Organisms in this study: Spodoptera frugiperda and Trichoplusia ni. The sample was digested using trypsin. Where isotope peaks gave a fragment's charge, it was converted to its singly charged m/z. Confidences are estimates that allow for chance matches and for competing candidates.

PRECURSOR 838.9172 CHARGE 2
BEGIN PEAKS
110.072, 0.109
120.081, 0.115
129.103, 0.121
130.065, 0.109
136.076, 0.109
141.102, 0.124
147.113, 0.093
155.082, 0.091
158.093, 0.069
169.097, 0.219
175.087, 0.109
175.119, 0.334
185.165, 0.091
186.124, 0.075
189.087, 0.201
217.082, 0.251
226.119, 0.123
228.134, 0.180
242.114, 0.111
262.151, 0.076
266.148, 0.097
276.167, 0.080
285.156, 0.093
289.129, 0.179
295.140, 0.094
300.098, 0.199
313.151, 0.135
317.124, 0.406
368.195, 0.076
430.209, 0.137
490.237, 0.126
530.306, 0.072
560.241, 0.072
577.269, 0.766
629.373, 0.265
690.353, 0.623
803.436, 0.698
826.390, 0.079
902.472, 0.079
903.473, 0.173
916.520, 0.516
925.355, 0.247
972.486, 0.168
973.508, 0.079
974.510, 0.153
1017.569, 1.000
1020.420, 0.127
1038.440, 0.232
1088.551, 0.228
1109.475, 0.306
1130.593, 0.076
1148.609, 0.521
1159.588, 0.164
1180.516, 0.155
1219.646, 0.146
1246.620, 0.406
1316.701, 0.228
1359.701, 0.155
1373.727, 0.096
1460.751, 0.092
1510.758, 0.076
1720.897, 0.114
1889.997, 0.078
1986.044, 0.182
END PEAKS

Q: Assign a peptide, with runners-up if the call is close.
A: SESGPAMTLLISNNSR (almost certain, 99%)

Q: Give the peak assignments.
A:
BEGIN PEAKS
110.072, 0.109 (none)
120.081, 0.115 (none)
129.103, 0.121 (none)
130.065, 0.109 (none)
136.076, 0.109 (none)
141.102, 0.124 (internal PA-CO)
147.113, 0.093 (none)
155.082, 0.091 (internal GP)
158.093, 0.069 (y1-NH3)
169.097, 0.219 (internal PA)
175.087, 0.109 (none)
175.119, 0.334 (y1)
185.165, 0.091 (none)
186.124, 0.075 (none)
189.087, 0.201 (a2)
217.082, 0.251 (b2)
226.119, 0.123 (internal GPA)
228.134, 0.180 (none)
242.114, 0.111 (internal SGP)
262.151, 0.076 (y2)
266.148, 0.097 (none)
276.167, 0.080 (none)
285.156, 0.093 (none)
289.129, 0.179 (none)
295.140, 0.094 (none)
300.098, 0.199 (none)
313.151, 0.135 (internal SGPA)
317.124, 0.406 (none)
368.195, 0.076 (none)
430.209, 0.137 (none)
490.237, 0.126 (y4)
530.306, 0.072 (none)
560.241, 0.072 (y5-NH3)
577.269, 0.766 (y5)
629.373, 0.265 (none)
690.353, 0.623 (y6)
803.436, 0.698 (y7)
826.390, 0.079 (none)
902.472, 0.079 (none)
903.473, 0.173 (none)
916.520, 0.516 (y8)
925.355, 0.247 (none)
972.486, 0.168 (none)
973.508, 0.079 (none)
974.510, 0.153 (none)
1017.569, 1.000 (y9)
1020.420, 0.127 (none)
1038.440, 0.232 (none)
1088.551, 0.228 (none)
1109.475, 0.306 (none)
1130.593, 0.076 (y10-H2O)
1148.609, 0.521 (y10)
1159.588, 0.164 (none)
1180.516, 0.155 (none)
1219.646, 0.146 (y11)
1246.620, 0.406 (none)
1316.701, 0.228 (y12)
1359.701, 0.155 (none)
1373.727, 0.096 (y13)
1460.751, 0.092 (y14)
1510.758, 0.076 (none)
1720.897, 0.114 (none)
1889.997, 0.078 (none)
1986.044, 0.182 (none)
END PEAKS

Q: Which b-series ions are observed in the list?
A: b2.

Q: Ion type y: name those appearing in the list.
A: y1, y2, y4, y5, y6, y7, y8, y9, y10, y11, y12, y13 and y14.

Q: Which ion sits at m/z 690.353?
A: The ion observed at m/z 690.353 is y6. It represents the last 6 residues (ISNNSR), charge 1+.